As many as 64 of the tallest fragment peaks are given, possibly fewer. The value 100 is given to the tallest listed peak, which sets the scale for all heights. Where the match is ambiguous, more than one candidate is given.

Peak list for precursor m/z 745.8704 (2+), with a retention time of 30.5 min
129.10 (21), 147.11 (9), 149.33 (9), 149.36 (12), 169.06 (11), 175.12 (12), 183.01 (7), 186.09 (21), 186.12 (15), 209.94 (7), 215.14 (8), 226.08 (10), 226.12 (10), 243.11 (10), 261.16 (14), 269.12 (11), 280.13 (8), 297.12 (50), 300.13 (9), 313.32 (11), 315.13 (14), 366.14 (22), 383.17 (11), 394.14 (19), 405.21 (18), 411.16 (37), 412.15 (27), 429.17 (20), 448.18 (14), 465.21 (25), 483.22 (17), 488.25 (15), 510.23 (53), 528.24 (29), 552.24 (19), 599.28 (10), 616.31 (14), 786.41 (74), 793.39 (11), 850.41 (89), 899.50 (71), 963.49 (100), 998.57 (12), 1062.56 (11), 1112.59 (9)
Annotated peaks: {"y1": 147.11, "y2": 261.16, "y4": 405.21, "y5": 552.24, "y7": 793.39, "y8": 850.41, "y9": 963.49, "y10": 1062.56, "b3": 315.13, "b4": 429.17, "b5": 528.24, "y1-H2O": 129.10, "y5-CH4SO": 488.25, "y6-CH4SO": 616.31, "y8-CH4SO": 786.41, "y9-CH4SO": 899.50, "y10-CH4SO": 998.57, "b2-H2O": 169.06, "b3-H2O": 297.12, "b4-H2O": 411.16, "b4-NH3": 412.15, "b5-H2O": 510.23, "internal-GQ": 186.09, "internal-QN": 243.11}
Peptide candidates:
1) EGQNVIGLQM[Oxidation]GSNK, very high
Molecular formula: C60H103N19O23S; Monoisotopic mass: 1489.7195 Da; Error: +4.5 ppm; Explained intensity: 75%; Bonds covered: 9 of 13; Neutral mass: 1489.726 Da

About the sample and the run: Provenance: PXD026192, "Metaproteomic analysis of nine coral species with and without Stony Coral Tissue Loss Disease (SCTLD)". Conditions of this sample: organism: Colpophyllia natans; material: coral nubbin (tissue with skeleton). The proteins were cleaved with trypsin. Instrument of acquisition: Orbitrap Fusion Lumos.